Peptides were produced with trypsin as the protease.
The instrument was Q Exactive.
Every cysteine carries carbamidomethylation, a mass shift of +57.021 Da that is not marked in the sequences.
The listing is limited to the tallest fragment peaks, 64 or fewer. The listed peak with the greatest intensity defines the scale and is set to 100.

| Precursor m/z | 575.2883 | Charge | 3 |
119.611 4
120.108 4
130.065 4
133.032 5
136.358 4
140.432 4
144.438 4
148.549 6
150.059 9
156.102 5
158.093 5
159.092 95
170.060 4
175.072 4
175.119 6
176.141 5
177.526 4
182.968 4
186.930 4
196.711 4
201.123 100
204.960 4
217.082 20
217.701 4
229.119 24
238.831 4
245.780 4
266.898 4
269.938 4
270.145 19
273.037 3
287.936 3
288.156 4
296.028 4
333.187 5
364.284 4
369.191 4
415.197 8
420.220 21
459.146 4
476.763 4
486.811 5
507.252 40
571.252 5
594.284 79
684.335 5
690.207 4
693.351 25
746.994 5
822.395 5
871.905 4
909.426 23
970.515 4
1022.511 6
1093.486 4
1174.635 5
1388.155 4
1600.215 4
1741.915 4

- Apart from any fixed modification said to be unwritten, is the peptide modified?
  No modifications to list.

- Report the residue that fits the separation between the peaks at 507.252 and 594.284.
  Gap of 87.032 observed, consistent with residue mass 87.032 for serine (S).

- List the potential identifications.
  DLWSSILSEVSSSASR
Match probability: 99%
Also possible: none close

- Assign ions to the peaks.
  158.093 (y1-NH3) | 159.092 (W immonium) | 175.072 (int(SS)) | 175.119 (y1) | 201.123 (a2) | 217.082 (int(SE)) | 229.119 (b2) | 270.145 (int(SSI-H2O)) | 288.156 (int(SSI)) | 333.187 (y3) | 415.197 (b3) | 420.220 (y4) | 507.252 (y5) | 571.252 (b5-H2O) | 594.284 (y6) | 684.335 (b6-H2O) | 693.351 (y7) | 822.395 (y8) | 909.426 (y9) | 1022.511 (y10)

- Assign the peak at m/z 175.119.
  The ion at m/z 175.119 is y1, corresponding to the last residue (R), charge 1+.

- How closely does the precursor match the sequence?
  The calculated m/z equals 575.2881; accordingly, the error equals +0.4 ppm.

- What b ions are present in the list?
  b2 and b3.